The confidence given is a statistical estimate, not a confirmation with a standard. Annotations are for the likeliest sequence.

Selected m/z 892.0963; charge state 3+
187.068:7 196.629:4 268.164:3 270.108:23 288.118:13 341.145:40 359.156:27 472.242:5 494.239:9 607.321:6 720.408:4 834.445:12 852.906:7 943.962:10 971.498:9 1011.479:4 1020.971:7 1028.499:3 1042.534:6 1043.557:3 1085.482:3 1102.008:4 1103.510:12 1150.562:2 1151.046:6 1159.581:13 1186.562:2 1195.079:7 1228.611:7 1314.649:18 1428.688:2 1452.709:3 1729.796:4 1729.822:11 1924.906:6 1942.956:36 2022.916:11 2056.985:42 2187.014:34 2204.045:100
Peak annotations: 494.239 = y4; 607.321 = y5; 720.408 = y6; 834.445 = y7; 971.498 = y8; 1042.534 = y9; 1314.649 = y12; 1028.499 = y19++; 1102.008 = y20++; 187.068 = b2; 288.118 = b3; 359.156 = b4; 472.242 = b5; 1924.906 = y18-NH3; 270.108 = b3-H2O; 341.145 = b4-H2O
ID: DATAIFNGGVYNHSNAAHNLLSTMR
Est. probability: 99%
Calculated mass: 2673.2718 Da
Matched intensity: 36%
Bonds covered: 12 of 24
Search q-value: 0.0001
Organism: Sordaria macrospora
Observed mass: 2673.267 Da

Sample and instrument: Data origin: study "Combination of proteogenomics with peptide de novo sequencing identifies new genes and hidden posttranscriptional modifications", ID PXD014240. Source organism: Sordaria macrospora. Sample details: strain: R19027 (wild type); genotype: wild type; genome: PRJNA391581; material: mycelium; time: 7 days; medium: BMM liquid medium; method: trypsin digestion, pH 8. The peptides come from proteins digested with trypsin.